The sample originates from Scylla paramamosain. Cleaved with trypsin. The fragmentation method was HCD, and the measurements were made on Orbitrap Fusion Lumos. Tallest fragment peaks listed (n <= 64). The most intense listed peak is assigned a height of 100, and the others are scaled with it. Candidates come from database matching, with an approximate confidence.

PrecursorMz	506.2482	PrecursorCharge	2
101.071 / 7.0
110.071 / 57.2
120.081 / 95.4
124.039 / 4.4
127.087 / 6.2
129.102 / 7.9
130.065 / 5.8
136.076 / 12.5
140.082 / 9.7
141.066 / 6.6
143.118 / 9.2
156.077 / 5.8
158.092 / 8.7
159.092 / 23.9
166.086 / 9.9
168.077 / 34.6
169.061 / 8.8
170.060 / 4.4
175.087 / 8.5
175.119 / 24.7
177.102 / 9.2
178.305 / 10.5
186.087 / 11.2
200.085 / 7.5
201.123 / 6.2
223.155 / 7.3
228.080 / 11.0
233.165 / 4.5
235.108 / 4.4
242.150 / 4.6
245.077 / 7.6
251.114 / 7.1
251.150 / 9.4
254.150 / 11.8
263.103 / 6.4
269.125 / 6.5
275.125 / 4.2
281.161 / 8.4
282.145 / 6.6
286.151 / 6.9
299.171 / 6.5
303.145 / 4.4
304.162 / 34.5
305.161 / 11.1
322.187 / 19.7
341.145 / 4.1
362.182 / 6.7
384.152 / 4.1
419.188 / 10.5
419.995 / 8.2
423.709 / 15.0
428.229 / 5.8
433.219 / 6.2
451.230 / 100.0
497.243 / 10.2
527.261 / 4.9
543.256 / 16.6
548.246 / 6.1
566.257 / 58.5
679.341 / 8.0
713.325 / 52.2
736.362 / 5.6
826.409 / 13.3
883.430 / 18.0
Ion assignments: 101.071 -> a1, 120.081 -> immonium F, 158.092 -> a2, 166.086 -> y1, 168.077 -> b2-H2O, 169.061 -> b2-NH3, 186.087 -> b2, 235.108 -> int. FD-CO, 245.077 -> int. DE, 263.103 -> int. FD, 281.161 -> b3-H2O, 282.145 -> b3-NH3, 286.151 -> int. ER, 299.171 -> b3, 305.161 -> y2-NH3, 322.187 -> y2, 423.709 -> b7(2+), 428.229 -> b4-H2O, 433.219 -> y3-H2O, 451.230 -> y3, 497.243 -> precursor-H2O(2+), 543.256 -> b5-H2O, 548.246 -> y4-H2O, 566.257 -> y4, 713.325 -> y5, 826.409 -> y6, 883.430 -> y7
Candidates, best first:
1. QGIFDERF (99%)
Modified residues: none; Chemical formula: C46H66N12O14; Mass error: -0.3 ppm; Explained intensity: 60%; Cleavages seen: 7 of 7; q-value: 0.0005; Source protein: Basement membrane-specific heparan sulfate proteoglycan core protein (O3P69_003490, A0AAW0UMJ9); Precursor neutral mass: 1010.482 Da; Termini: one end was not made by the enzyme; Stretches of unproven order: none